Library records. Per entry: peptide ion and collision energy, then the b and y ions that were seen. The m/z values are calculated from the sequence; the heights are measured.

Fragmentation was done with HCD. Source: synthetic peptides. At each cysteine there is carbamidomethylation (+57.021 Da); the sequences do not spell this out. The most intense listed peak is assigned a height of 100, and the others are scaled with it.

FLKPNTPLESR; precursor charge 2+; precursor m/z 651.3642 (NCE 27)
> Masse 175.119 Int. 1 y1
> Masse 261.160 Int. 6 b2
> Masse 262.151 Int. 6 y2
> Masse 389.255 Int. 4 b3
> Masse 391.194 Int. 1 y3
> Masse 457.241 Int. 4 y8(2+)
> Masse 486.307 Int. 1 b4
> Masse 521.288 Int. 43 y9(2+)
> Masse 577.830 Int. 3 y10(2+)
> Masse 600.350 Int. 1 b5
> Masse 601.330 Int. 5 y5
> Masse 701.398 Int. 1 b6
> Masse 702.378 Int. 2 y6
> Masse 816.421 Int. 3 y7
> Masse 911.535 Int. 1 b8
> Masse 913.474 Int. 100 y8
> Masse 1040.578 Int. 3 b9
> Masse 1041.569 Int. 6 y9
> Masse 1127.609 Int. 1 b10
> Masse 1154.653 Int. 1 y10

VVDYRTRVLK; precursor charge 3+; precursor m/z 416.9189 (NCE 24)
> Masse 147.113 Int. 2 y1
> Masse 199.144 Int. 11 b2
> Masse 260.197 Int. 1 y2
> Masse 308.711 Int. 1 y5(2+)
> Masse 314.171 Int. 4 b3
> Masse 359.265 Int. 1 y3
> Masse 386.761 Int. 1 y6(2+)
> Masse 445.746 Int. 1 b7(2+)
> Masse 468.293 Int. 46 y7(2+)
> Masse 495.280 Int. 1 b8(2+)
> Masse 525.806 Int. 100 y8(2+)
> Masse 551.822 Int. 6 b9(2+)
> Masse 575.341 Int. 89 y9(2+)

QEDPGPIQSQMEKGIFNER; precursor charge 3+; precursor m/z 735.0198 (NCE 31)
> Masse 175.119 Int. 11 y1
> Masse 258.108 Int. 10 b2
> Masse 283.140 Int. 4 y4(2+)
> Masse 304.162 Int. 1 y2
> Masse 373.135 Int. 11 b3
> Masse 418.204 Int. 4 y3
> Masse 432.240 Int. 7 y7(2+)
> Masse 562.282 Int. 4 y9(2+)
> Masse 565.273 Int. 19 y4
> Masse 626.311 Int. 1 y10(2+)
> Masse 669.827 Int. 20 y11(2+)
> Masse 678.357 Int. 7 y5
> Masse 733.856 Int. 28 y12(2+)
> Masse 735.378 Int. 66 y6
> Masse 790.398 Int. 7 y13(2+)
> Masse 838.925 Int. 39 y14(2+)
> Masse 863.473 Int. 16 y7
> Masse 867.436 Int. 37 y15(2+)
> Masse 915.962 Int. 100 y16(2+)
> Masse 973.475 Int. 12 y17(2+)
> Masse 992.516 Int. 12 y8
> Masse 1123.556 Int. 11 y9
> Masse 1251.615 Int. 4 y10
> Masse 1338.647 Int. 10 y11
> Masse 1466.706 Int. 4 y12

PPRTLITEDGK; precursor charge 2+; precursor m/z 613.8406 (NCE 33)
> Masse 147.113 Int. 40 y1
> Masse 204.134 Int. 100 y2
> Masse 319.161 Int. 39 y3
> Masse 351.214 Int. 8 b3
> Masse 388.213 Int. 7 y7(2+)
> Masse 448.204 Int. 6 y4
> Masse 454.764 Int. 4 b8(2+)
> Masse 512.277 Int. 18 b9(2+)
> Masse 516.788 Int. 6 y9(2+)
> Masse 540.788 Int. 9 b10(2+)
> Masse 549.251 Int. 14 y5
> Masse 565.314 Int. 23 y10(2+)
> Masse 662.336 Int. 6 y6
> Masse 678.430 Int. 27 b6
> Masse 779.477 Int. 6 b7
> Masse 876.467 Int. 5 y8
> Masse 908.520 Int. 31 b8
> Masse 1023.547 Int. 75 b9
> Masse 1080.568 Int. 20 b10
> Masse 1129.621 Int. 11 y10

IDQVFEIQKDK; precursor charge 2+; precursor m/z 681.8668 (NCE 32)
> Masse 147.113 Int. 7 y1
> Masse 229.118 Int. 18 b2
> Masse 262.140 Int. 12 y2
> Masse 357.177 Int. 63 b3
> Masse 380.714 Int. 1 y6(2+)
> Masse 390.235 Int. 15 y3
> Masse 454.248 Int. 2 y7(2+)
> Masse 456.245 Int. 11 b4
> Masse 503.782 Int. 3 y8(2+)
> Masse 518.293 Int. 17 y4
> Masse 567.811 Int. 16 y9(2+)
> Masse 603.314 Int. 2 b5
> Masse 608.814 Int. 1 b10(2+)
> Masse 625.325 Int. 30 y10(2+)
> Masse 631.377 Int. 21 y5
> Masse 732.356 Int. 5 b6
> Masse 760.420 Int. 27 y6
> Masse 845.440 Int. 2 b7
> Masse 907.488 Int. 100 y7
> Masse 973.499 Int. 1 b8
> Masse 1006.557 Int. 34 y8
> Masse 1134.615 Int. 9 y9
> Masse 1216.621 Int. 3 b10
> Masse 1249.642 Int. 13 y10

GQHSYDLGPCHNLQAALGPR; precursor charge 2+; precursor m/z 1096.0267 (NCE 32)
> Masse 175.119 Int. 8 y1
> Masse 272.172 Int. 11 y2
> Masse 323.146 Int. 34 b3
> Masse 329.193 Int. 23 y3
> Masse 410.178 Int. 26 b4
> Masse 442.277 Int. 10 y4
> Masse 513.314 Int. 13 y5
> Masse 573.242 Int. 9 b5
> Masse 584.352 Int. 18 y6
> Masse 667.343 Int. 5 y12(2+)
> Masse 688.269 Int. 54 b6
> Masse 695.854 Int. 6 y13(2+)
> Masse 712.410 Int. 14 y7
> Masse 752.396 Int. 9 y14(2+)
> Masse 801.353 Int. 31 b7
> Masse 809.910 Int. 6 y15(2+)
> Masse 825.494 Int. 16 y8
> Masse 839.873 Int. 4 b15(2+)
> Masse 858.374 Int. 31 b8
> Masse 891.441 Int. 7 y16(2+)
> Masse 931.934 Int. 4 b17(2+)
> Masse 934.957 Int. 23 y17(2+)
> Masse 939.537 Int. 28 y9
> Masse 1003.487 Int. 46 y18(2+)
> Masse 1076.596 Int. 22 y10
> Masse 1236.627 Int. 3 y11
> Masse 1252.516 Int. 7 b11
> Masse 1333.679 Int. 58 y12
> Masse 1366.559 Int. 6 b12
> Masse 1390.701 Int. 100 y13
> Masse 1479.643 Int. 5 b13
> Masse 1503.785 Int. 46 y14
> Masse 1607.702 Int. 5 b14
> Masse 1618.812 Int. 27 y15
> Masse 1781.875 Int. 13 y16
> Masse 1868.907 Int. 15 y17

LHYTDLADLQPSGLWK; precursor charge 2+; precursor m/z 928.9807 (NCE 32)
> Masse 147.113 Int. 4 y1
> Masse 251.150 Int. 100 b2
> Masse 333.192 Int. 19 y2
> Masse 414.214 Int. 41 b3
> Masse 446.276 Int. 3 y3
> Masse 503.298 Int. 6 y4
> Masse 515.261 Int. 4 b4
> Masse 522.280 Int. 1 y9(2+)
> Masse 590.330 Int. 3 y5
> Masse 630.288 Int. 14 b5
> Masse 687.382 Int. 72 y6
> Masse 743.372 Int. 9 b6
> Masse 814.409 Int. 7 b7
> Masse 815.441 Int. 4 y7
> Masse 872.439 Int. 8 y15(2+)
> Masse 928.525 Int. 10 y8
> Masse 929.436 Int. 26 b8
> Masse 1042.520 Int. 5 b9
> Masse 1043.552 Int. 11 y9
> Masse 1114.589 Int. 11 y10
> Masse 1170.579 Int. 10 b10
> Masse 1227.673 Int. 7 y11
> Masse 1342.700 Int. 7 y12
> Masse 1411.685 Int. 2 b13
> Masse 1443.748 Int. 14 y13
> Masse 1524.769 Int. 1 b14
> Masse 1606.811 Int. 16 y14